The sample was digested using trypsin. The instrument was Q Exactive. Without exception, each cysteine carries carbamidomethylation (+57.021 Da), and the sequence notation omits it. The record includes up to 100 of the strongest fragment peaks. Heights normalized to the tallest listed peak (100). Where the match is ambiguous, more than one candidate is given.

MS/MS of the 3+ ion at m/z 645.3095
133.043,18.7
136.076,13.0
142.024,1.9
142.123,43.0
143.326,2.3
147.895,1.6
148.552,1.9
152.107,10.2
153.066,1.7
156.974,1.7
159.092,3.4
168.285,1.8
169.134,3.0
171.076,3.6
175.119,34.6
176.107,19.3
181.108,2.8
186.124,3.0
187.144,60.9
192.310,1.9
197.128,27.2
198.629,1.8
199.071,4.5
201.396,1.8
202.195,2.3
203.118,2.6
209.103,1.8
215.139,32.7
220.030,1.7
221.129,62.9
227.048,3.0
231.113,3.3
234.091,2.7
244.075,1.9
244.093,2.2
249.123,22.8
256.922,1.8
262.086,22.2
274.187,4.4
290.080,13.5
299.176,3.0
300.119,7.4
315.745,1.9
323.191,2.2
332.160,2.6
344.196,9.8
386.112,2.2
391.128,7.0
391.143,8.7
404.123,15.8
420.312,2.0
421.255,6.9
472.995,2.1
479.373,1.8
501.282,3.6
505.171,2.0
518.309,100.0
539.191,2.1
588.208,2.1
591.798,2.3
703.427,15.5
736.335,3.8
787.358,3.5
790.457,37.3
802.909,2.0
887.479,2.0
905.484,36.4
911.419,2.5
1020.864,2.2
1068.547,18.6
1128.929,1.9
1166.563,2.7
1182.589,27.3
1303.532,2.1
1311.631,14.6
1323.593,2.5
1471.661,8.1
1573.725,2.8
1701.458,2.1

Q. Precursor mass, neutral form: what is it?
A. The neutral mass is 1932.907 Da, from (m/z − 1.00728) × 3.

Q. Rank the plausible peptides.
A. ITFTCENYDSGKPFVR
Confidence: 99%

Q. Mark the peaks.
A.
y(1) 175.12
y(2) 274.19
y(3) 421.26
y(4) 518.31
y(6) 703.43
y(7) 790.46
y(8) 905.48
y(9) 1068.55
y(10) 1182.59
y(10) 2+ 591.80
y(11) 1311.63
y(12) 1471.66
y(12) 2+ 736.34
b(2) 215.14
y(4)-NH3 501.28
y(8)-H2O 887.48
b(2)-H2O 197.13
b(3)-H2O 344.20
a(2) 187.14
GK internal 186.12
TF-CO internal 221.13
TF-H2O internal 231.11
TC-CO internal 234.09
TC-H2O internal 244.08
EN internal 244.09
TF internal 249.12
TC internal 262.09
CE internal 290.08
CEN-H2O internal 386.11
TCE internal 391.13
CEN internal 404.12
TCEN internal 505.17
imm. C(cam) 133.04
imm. Y 136.08

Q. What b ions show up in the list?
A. b2.

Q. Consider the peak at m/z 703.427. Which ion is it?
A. m/z 703.427: y(6), the last 6 residues (GKPFVR), charge 1+.

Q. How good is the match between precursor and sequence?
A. Calc. m/z 645.3086, error +1.4 ppm.